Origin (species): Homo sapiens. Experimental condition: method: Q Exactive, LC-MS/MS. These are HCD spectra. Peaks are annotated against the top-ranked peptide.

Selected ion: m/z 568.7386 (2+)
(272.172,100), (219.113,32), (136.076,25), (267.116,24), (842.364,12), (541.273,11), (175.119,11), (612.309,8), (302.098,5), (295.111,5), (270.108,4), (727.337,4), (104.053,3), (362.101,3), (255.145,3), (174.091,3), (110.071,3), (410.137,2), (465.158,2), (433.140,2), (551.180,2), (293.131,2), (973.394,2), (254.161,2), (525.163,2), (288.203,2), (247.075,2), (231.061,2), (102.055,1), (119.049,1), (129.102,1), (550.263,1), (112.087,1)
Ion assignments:
mz,ion
175.119,y1
272.172,y2
541.273,y5
612.309,y6
727.337,y7
842.364,y8
295.111,b2
410.137,b3
525.163,b4
254.161,y2-H2O
255.145,y2-NH3
267.116,a2
231.061,int. DD
247.075,int. MD
270.108,int. PGD
302.098,int. DDA
362.101,int. MDD
433.140,int. MDDA
104.053,imm M
112.087,imm R-NH3
136.076,imm Y
Best match: YMDDAPGDPR
Probability correct: 99%
Modifications: none | Molecular formula: C47H69N13O18S | Intensity explained: 82% | Cleavages seen: 6 of 9 | Source protein: Acireductone dioxygenase (ADI1, Q9BV57) | Residues: 6-15 | Organism: Homo sapiens | Order not fixed by the main ion series: Y1-M2, P6-D8